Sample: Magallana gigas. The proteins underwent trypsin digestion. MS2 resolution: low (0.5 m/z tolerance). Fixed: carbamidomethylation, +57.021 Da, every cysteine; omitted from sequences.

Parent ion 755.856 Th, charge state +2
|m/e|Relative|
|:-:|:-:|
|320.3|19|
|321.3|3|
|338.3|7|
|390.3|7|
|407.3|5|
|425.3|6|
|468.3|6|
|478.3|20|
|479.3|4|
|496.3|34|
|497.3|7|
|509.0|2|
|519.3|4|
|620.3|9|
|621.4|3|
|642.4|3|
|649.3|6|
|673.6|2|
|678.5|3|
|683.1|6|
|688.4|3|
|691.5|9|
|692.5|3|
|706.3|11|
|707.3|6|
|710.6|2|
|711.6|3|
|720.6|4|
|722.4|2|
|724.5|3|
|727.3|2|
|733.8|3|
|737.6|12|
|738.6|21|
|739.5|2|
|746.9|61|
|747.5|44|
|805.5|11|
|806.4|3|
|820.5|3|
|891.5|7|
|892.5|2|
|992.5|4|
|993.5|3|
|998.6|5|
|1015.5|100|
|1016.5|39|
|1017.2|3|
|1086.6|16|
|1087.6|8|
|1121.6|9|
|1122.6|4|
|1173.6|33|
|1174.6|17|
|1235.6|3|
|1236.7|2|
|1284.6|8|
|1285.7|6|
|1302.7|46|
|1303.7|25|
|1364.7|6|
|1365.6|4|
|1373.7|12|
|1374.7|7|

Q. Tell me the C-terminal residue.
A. Lysine (K).

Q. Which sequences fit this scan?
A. HAESAPINATENEK
Assignment confidence: 0.90

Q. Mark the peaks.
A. 1015.5 y9, 746.9 precursor-H2O^2+, 1302.7 y12, 1016.5 y9 isotope, 496.3 b5, 1173.6 y11, 1303.7 y12 isotope, 478.3 b5-H2O, 320.3 b3-H2O, 1174.6 y11 isotope, 1086.6 y10, 1373.7 y13, 805.5 y7, 706.3 b7, 620.3 y5, 691.5 y6, 1121.6 b11, 1087.6 y10 isotope, 1284.6 y12-H2O, 338.3 b3, 891.5 b9, 390.3 y3, 1374.7 y13 isotope, 497.3 b5 isotope, 707.3 b7 isotope, 425.3 b4, 1364.7 b13, 468.3 a5, 407.3 b4-H2O, 998.6 y9-NH3, 519.3 y4, 1365.6 b13 isotope, 992.5 b10, 1122.6 b11 isotope, 820.5 b8, 806.4 y7 isotope, 688.4 b7-H2O, 692.5 y6 isotope, 993.5 b10 isotope, 1235.6 b12, 621.4 y5 isotope, 892.5 b9 isotope, 1236.7 b12 isotope

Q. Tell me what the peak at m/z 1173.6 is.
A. Ion: y11. m/z: 1173.6. Corresponds to the last 11 residues (SAPINATENEK), charge 1+.

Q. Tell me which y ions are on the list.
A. y3, y4, y5, y6, y7, y9, y10, y11, y12 and y13.